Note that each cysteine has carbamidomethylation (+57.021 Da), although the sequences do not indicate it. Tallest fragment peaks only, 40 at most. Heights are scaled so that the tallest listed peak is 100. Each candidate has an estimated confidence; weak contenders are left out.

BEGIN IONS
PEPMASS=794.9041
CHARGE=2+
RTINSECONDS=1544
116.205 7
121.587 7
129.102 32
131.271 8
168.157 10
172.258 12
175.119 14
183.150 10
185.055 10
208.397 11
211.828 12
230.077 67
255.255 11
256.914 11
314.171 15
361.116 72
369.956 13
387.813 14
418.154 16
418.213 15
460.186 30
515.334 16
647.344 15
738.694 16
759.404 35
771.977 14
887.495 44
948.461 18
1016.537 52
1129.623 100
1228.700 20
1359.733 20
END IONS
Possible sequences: {"DNMVIEKEDLVQR": 0.99}
PTMs: none; Molecular formula: C66H113N19O24S; Calculated mass: 1587.7927 Da; Error: +0.6 ppm; Explained intensity: 63%; Bonds covered: 8 of 12; Protein match: Protein translocase subunit SecA (secA, B0MH00); Residues: 187-199
Assigned peaks: [(175.119, "y1"), (230.077, "b2"), (361.116, "b3"), (460.186, "b4"), (515.334, "y4"), (759.404, "y6"), (887.495, "y7"), (1016.537, "y8"), (1129.623, "y9"), (1228.700, "y10"), (1359.733, "y11")]

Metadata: Species listed for the study: Anaerostipes caccae and Pseudoramibacter alactolyticus. The protein sample was treated with trypsin for digestion. Spectra were recorded on Q Exactive using HCD fragmentation.